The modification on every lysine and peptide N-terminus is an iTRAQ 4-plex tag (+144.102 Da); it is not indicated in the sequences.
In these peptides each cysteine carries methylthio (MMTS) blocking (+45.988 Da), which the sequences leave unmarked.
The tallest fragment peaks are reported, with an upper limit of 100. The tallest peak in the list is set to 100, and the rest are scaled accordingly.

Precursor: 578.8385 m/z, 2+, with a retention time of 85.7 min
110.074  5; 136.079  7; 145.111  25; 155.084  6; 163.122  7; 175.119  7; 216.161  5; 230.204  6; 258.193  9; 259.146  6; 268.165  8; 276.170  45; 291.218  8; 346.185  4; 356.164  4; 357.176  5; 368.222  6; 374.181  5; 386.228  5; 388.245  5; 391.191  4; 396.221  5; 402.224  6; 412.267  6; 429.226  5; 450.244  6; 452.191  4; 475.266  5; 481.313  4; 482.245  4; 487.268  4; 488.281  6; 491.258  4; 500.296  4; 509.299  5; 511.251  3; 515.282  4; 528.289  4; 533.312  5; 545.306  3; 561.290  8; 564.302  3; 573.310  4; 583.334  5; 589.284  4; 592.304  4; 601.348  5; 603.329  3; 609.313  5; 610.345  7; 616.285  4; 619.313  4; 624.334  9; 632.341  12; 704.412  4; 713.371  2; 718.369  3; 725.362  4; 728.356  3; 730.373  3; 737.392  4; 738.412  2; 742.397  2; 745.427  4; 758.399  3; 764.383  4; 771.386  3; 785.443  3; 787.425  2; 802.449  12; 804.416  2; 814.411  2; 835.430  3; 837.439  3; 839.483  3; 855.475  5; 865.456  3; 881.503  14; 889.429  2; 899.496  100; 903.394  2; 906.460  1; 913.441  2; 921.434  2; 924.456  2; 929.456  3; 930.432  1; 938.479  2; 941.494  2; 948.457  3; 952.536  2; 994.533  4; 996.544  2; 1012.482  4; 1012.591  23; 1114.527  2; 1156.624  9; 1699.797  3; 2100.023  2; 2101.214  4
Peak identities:
| m/z | ion |
|---|---|
| 899.496 | y9 |
| 276.170 | y2 |
| 145.111 | intact tag |
| 802.449 | y8 |
| 632.341 | y6 |
| 258.193 | b1 |
| 561.290 | y5 |
| 268.165 | int(PGI) |
| 175.119 | y1 |
| 412.267 | b3 |
| 450.244 | y9^2 |
| 357.176 | int(AGID) |
| 391.191 | y3 |
| 745.427 | y7 |
Rank 1: IPGIAGIDTR
Reliability: high
PTMs: only the fixed ones; Molecular formula: C48[13C]3H89N14[15N]O15; Precursor error: -9.4 ppm; Matched intensity: 41%; Cleavages seen: 8 of 9; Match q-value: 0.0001; From protein: Carbamoyl phosphate synthase small chain (carA, B7J5T7); Order not fixed by the main ion series: G6-I7

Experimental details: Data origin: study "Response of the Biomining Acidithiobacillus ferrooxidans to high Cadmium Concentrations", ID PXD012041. In terms of species, the sample is from Acidithiobacillus ferrooxidans ATCC 53993. The sample: strain: ATCC 53993; material: cells; itraq mix: control (114), adapted to 100 mM CdSO4 (115), 60 min shock in 75 mM CdSO4 (116). The enzyme used for digestion was trypsin. Instrument used: TripleTOF 5600.